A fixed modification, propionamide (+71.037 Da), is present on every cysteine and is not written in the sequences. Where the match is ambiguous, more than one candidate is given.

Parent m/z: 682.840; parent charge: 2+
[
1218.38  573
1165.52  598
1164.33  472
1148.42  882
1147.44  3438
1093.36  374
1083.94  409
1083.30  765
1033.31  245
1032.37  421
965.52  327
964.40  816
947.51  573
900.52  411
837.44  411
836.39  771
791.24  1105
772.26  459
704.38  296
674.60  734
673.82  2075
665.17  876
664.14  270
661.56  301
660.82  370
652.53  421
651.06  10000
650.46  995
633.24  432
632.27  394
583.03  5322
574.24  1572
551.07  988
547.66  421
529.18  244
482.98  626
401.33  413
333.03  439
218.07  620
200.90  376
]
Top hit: TVAEKM[Oxidation]DIQDAK (0.99)
Mods: oxidation on M6 | Intensity explained: 50% | Cleavages seen: 9 of 11 | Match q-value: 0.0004 | Precursor neutral mass: 1363.665 Da | Order not shown by the fragments: M6-D7, I8-Q9
Interpreted peaks: 218.07 [y2] | 333.03 [y3] | 574.24 [y5] | 836.39 [y7] | 964.40 [y8] | 1093.36 [y9] | 1164.33 [y10] | 583.03 [y10^2+] | 632.27 [y11^2+] | 529.18 [b5] | 791.24 [b7] | 1032.37 [b9] | 1147.44 [b10] | 1218.38 [b11] | 673.82 [precursor-H2O^2+] | 837.44 [y7 M+1] | 965.52 [y8 M+1] | 1033.31 [b9 M+1] | 1148.42 [b10 M+1]

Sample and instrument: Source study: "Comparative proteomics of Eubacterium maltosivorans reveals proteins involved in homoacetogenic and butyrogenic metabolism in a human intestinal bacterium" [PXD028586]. Organism(s): Eubacterium maltosivorans. Sample conditions: material: cells; time: late exponential phase. For digestion, trypsin was used. The fragmentation method was CID, and the measurements were made on LTQ Orbitrap. Fragment tolerance: 0.5 m/z.